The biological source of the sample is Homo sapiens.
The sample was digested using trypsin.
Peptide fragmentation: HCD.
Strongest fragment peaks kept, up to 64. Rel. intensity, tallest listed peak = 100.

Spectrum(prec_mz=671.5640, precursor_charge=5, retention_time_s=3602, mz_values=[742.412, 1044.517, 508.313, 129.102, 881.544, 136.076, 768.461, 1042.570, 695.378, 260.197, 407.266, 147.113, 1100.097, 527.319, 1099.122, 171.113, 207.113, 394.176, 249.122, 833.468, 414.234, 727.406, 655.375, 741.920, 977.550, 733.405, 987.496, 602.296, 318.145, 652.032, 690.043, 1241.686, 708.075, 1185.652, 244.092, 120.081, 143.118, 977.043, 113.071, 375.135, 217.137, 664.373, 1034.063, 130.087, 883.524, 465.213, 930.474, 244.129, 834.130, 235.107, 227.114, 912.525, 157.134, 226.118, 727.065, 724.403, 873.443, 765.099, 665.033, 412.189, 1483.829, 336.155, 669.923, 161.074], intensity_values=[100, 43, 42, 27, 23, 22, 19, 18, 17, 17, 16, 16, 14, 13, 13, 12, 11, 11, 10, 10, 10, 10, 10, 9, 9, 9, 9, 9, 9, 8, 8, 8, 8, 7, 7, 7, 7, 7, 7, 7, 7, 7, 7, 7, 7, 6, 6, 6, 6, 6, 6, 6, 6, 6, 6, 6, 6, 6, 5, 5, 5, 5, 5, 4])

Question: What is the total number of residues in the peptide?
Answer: Number of residues: 30.

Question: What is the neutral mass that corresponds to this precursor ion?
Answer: 3352.784 Da, obtained as 5 × (m/z − 1.00728).

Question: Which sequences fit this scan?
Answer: VADKIQLIKNMLDKVNEMIIGGGMAYTFLK
Confidence: 99%

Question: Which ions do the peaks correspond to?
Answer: 120.081 = imm(F) | 129.102 = y_1-H2O | 130.087 = y_1-NH3 | 136.076 = imm(Y) | 143.118 = a_2 | 147.113 = y_1 | 171.113 = b_2 | 207.113 = int(AY-CO) | 235.107 = int(AY) | 244.092 = int(NE) | 244.129 = int(DK) | 249.122 = int(TF) | 260.197 = y_2 | 318.145 = int(AYT-H2O) | 336.155 = int(AYT) | 375.135 = int(NEM) | 394.176 = int(YTF-H2O) | 407.266 = y_3 | 412.189 = int(YTF) | 414.234 = b_4 | 508.313 = y_4 | 527.319 = b_5 | 655.375 = b_6 | 695.378 = b_18^3+ | 724.403 = y_6-H2O | 733.405 = b_13-NH3^2+ | 741.920 = b_13^2+ | 742.412 = y_6 | 768.461 = b_7 | 881.544 = b_8 | 912.525 = b_16^2+ | 930.474 = y_8 | 977.043 = b_17^2+ | 977.550 = b_17^2+ M+1 | 987.496 = y_9 | 1042.570 = b_18^2+ | 1044.517 = y_10

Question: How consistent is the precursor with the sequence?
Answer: The computed m/z is 671.5665; the error is therefore -3.7 ppm.

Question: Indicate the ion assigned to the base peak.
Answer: The ion y_6 gives the peak at m/z 742.412; it corresponds to the last 6 residues (AYTFLK), charge 1+.